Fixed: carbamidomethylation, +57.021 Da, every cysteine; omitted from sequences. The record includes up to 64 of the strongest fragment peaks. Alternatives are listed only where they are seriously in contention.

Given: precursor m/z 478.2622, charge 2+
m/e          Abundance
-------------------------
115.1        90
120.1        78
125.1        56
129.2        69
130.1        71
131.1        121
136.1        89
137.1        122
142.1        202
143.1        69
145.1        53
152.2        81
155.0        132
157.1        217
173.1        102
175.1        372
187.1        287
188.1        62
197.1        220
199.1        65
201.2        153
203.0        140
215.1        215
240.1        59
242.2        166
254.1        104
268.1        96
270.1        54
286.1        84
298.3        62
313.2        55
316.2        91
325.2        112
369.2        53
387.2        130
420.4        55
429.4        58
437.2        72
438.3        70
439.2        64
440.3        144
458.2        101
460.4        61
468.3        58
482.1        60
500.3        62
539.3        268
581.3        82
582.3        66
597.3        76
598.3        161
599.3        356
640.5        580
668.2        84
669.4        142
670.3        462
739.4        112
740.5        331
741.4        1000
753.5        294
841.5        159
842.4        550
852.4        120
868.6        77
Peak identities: {"y1-H2O": 137.1, "y1": 155.0, "a2": 175.1, "b2": 203.0, "y2": 254.1, "y5++": 270.1, "b3-H2O": 298.3, "b3": 316.2, "y3": 325.2, "y4": 440.3, "y5": 539.3, "y6": 640.5, "y7": 753.5, "y8": 868.6}
Likeliest peptide: SDLTVDAVK(+8.01) [very strong]
Molecular formula: C34[13C]6H70N8[15N]2O16; Calculated mass: 954.5113 Da; Cleavages seen: 8 of 8; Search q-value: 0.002; Protein: RRP12-like protein (RRP12, Q5JTH9); Protein positions: 49-57; Species: Homo sapiens; Observed mass: 954.510 Da

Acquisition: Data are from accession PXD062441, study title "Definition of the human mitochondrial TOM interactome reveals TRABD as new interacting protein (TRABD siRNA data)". The sample derives from Homo sapiens. Sample conditions: strain: HEK293 Flp-In T-REx; material: whole cell lysate; medium: SILAC DMEM high glucose with 10% dialyzed FBS; time: 72 h after siRNA transfection; silac mix: TRABD siRNA versus non-targeting siRNA. Protease: trypsin. Instrument: Orbitrap Ascend, HCD. Fragment m/z values are accurate only to about 0.5.